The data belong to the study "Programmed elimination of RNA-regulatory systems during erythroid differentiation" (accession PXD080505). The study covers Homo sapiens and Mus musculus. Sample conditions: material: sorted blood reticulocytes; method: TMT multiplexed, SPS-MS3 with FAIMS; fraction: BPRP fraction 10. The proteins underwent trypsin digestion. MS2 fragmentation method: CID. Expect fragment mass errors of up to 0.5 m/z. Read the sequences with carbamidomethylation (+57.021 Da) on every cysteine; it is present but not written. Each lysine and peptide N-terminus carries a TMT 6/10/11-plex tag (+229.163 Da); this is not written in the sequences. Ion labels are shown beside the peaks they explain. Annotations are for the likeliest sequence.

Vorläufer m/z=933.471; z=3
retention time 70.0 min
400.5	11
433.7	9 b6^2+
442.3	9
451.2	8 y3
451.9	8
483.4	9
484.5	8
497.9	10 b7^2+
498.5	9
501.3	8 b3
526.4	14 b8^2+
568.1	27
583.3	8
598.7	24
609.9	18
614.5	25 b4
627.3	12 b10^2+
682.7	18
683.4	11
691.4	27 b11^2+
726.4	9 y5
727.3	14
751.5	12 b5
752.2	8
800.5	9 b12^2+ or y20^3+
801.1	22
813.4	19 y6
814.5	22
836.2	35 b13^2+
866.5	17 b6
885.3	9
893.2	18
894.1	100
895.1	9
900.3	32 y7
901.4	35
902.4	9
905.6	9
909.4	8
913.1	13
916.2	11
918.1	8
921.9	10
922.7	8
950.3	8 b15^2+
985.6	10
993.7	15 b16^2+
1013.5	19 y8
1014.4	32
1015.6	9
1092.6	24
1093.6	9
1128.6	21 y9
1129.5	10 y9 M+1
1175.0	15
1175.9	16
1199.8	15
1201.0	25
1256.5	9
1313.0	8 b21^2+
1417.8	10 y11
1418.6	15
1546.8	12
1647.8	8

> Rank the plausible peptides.
AVTLHDQGTTQW[Dioxidation]ADLSSQFYLR, good, 90%

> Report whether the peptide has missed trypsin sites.
No.

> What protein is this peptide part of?
Ubiquitin-like modifier-activating enzyme 1 (Uba1, Q02053, Mus musculus), residues 98 to 119.

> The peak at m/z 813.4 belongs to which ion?
Peak m/z 813.4 -> y6: the last 6 residues (SQFYLR), charge 1+.

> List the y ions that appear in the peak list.
y3, y5, y6, y7, y8, y9 and y11.